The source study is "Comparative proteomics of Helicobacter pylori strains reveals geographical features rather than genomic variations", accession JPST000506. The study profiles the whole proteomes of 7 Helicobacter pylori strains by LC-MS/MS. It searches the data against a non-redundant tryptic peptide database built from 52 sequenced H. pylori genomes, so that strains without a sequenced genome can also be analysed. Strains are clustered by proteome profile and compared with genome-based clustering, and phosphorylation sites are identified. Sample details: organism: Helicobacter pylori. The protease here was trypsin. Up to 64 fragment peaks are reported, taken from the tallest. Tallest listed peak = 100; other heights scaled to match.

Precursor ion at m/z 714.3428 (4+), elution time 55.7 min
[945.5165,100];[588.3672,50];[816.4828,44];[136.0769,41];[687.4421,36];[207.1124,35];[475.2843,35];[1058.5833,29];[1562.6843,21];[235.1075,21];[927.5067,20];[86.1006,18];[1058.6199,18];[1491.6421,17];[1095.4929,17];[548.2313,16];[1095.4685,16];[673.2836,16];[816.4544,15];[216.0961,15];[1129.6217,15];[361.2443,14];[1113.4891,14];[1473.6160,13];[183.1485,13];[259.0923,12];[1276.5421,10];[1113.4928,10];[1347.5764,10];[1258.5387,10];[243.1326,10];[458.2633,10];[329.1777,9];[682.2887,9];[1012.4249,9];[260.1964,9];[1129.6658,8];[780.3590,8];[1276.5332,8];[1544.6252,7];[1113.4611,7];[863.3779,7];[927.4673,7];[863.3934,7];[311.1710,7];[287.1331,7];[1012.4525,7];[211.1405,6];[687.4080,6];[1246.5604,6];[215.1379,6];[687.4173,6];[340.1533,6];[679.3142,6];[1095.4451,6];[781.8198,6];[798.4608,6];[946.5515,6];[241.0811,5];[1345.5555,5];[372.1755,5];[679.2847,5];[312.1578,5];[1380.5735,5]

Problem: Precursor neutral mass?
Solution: 2853.342 Da, from (m/z − 1.00728) × 4.

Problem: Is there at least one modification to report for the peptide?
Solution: Negative.

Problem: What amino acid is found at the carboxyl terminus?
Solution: That is lysine (K).

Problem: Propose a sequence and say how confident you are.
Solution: YAPLSDEHTTMTYSQALEEVLNTLK
Certainty: near certain, 99%

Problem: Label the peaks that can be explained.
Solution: imm. Y at 136.0769 | a2 at 207.1124 | int TL at 215.1379 | int SQ at 216.0961 | b2 at 235.1075 | int EE-H2O at 241.0811 | int LE at 243.1326 | int EE at 259.0923 | y2 at 260.1964 | int SQA at 287.1331 | y3 at 361.2443 | int LEE at 372.1755 | y4-NH3 at 458.2633 | y4 at 475.2843 | y5 at 588.3672 | y6 at 687.4421 | y7-H2O at 798.4608 | y7 at 816.4828 | b15++ at 863.3779 | y8-H2O at 927.5067 | y8 at 945.5165 | y9 at 1058.6199 | y10 at 1129.6658 | b11 at 1246.5604 | b12 at 1347.5764